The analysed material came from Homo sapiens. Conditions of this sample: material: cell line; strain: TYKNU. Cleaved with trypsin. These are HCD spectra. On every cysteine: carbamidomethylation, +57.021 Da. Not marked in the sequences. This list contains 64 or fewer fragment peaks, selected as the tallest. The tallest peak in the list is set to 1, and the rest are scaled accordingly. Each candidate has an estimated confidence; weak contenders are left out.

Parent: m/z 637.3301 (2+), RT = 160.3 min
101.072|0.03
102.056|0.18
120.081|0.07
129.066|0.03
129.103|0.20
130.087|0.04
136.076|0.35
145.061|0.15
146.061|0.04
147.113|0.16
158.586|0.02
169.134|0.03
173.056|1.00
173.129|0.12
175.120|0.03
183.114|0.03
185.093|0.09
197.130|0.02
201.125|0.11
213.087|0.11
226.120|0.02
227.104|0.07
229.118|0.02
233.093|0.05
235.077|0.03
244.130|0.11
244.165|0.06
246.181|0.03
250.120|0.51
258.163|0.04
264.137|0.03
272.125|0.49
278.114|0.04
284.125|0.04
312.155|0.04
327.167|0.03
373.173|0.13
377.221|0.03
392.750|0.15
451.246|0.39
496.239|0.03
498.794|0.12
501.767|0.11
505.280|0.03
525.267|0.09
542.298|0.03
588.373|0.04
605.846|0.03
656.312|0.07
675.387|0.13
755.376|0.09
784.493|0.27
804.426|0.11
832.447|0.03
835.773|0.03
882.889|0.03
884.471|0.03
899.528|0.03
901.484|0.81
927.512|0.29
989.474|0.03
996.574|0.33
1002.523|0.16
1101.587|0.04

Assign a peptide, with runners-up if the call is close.
(+43.01)-EVTPEGLQMVK [0.99]

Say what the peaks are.
y1 +K (147.11); y2 +V (246.18); y3 +M (377.22); y4 +Q (505.28); y6 +GL (675.39); y7 +E (804.43); y8 +P (901.48); y8(2+) (451.25); y9 +T (1002.52); y9(2+) (501.77); y10 +V (1101.59); b1 +(+43.01)-E (173.06); b2 +V (272.13); b3 +T (373.17); y1-H2O (129.10); y1-NH3 (130.09); y8-NH3 (884.47); y10-H2O(2+) (542.30); a1 (145.06); a2 (244.13); int. VT-CO (173.13); int. VT-H2O (183.11); int. VT (201.13); int. PE (227.10); int. PEG (284.13); int. PEGLQ (525.27); int. PEGLQM (656.31); Imm-Q (101.07); Imm-E (102.06)

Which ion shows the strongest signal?
That peak, m/z 173.056, is b1: the first residue (E), charge 1+.